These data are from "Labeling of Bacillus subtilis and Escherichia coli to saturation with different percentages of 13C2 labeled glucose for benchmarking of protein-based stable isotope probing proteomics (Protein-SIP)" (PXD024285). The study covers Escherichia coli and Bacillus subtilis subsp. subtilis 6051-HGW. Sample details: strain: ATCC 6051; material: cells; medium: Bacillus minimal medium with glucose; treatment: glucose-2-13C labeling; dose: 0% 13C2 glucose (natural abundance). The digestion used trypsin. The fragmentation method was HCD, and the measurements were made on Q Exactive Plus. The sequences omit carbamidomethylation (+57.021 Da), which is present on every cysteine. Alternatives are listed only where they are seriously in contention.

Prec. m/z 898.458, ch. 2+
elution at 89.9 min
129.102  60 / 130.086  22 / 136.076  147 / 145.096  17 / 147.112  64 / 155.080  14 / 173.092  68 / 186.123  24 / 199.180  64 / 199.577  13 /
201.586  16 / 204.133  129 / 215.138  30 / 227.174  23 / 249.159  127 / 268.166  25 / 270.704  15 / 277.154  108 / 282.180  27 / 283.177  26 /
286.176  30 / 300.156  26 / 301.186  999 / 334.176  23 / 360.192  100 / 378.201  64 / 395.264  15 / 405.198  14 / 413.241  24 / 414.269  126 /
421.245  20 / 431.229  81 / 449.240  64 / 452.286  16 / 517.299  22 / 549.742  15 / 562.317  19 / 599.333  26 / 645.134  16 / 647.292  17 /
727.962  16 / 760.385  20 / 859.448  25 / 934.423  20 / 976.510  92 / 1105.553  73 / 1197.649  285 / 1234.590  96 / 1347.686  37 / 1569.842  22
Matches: {"YLTALEEGNYDIIPGK": 0.99}
Elemental formula: C82H126N18O27; Calculated monoisotopic mass: 1794.9040 Da; Share of listed intensity explained: 81%; Backbone bonds with an ion: 10 of 15
Marked peaks: [(129.10, "y1-H2O"), (130.09, "y1-NH3"), (136.08, "Imm-Y"), (145.10, "internal-TA-CO"), (147.11, "y1"), (155.08, "internal-PG"), (173.09, "internal-TA"), (186.12, "y2-H2O"), (199.18, "internal-II-CO"), (204.13, "y2"), (215.14, "internal-LT"), (227.17, "internal-II"), (249.16, "a2"), (268.17, "internal-IPG"), (277.15, "b2"), (283.18, "y3-H2O"), (286.18, "internal-LTA"), (301.19, "y3"), (360.19, "b3-H2O"), (378.20, "b3"), (414.27, "y4"), (421.25, "a4"), (431.23, "b4-H2O"), (449.24, "b4"), (562.32, "b5"), (760.39, "y14 2+"), (976.51, "y9"), (1105.55, "y10"), (1234.59, "y11"), (1347.69, "y12")]